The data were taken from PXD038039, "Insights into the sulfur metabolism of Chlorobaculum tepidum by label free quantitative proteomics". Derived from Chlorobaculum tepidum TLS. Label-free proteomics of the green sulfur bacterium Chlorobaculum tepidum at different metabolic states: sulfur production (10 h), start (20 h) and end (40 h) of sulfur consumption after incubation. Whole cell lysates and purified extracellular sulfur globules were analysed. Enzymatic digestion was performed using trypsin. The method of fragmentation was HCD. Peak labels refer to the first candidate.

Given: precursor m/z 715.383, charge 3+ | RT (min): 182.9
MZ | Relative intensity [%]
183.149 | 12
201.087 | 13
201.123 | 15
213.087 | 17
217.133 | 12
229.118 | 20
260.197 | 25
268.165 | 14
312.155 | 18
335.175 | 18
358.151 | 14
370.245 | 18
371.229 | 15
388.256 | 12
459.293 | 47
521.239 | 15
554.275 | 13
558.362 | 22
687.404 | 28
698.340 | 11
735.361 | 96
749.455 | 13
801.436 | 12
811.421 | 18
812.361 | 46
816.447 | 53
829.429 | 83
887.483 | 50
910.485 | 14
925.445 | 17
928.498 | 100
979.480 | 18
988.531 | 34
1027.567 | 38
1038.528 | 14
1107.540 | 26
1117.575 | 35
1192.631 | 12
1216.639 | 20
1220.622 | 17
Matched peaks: 260.197 y2 | 388.256 y3 | 459.293 y4 | 558.362 y5 | 687.404 y6 | 816.447 y7 | 887.483 y8 | 988.531 y9 | 1117.575 y10 | 1216.639 y11 | 829.429 b7 | 928.498 b8 | 1027.567 b9 | 370.245 y3-H2O | 371.229 y3-NH3 | 698.340 b6-H2O | 811.421 b7-H2O | 910.485 b8-H2O | 801.436 a7 | 201.087 int(AE) | 201.123 int(SI) | 229.118 int(VE)
Likeliest peptide: KEELESIVVETAEEVAQLK
Estimated confidence: 0.99
Modifications: none
Chemical formula: C93H158N22O35
Calculated mass: 2143.1260 Da
Bonds covered: 11 of 18
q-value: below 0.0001
Neutral mass: 2143.127 Da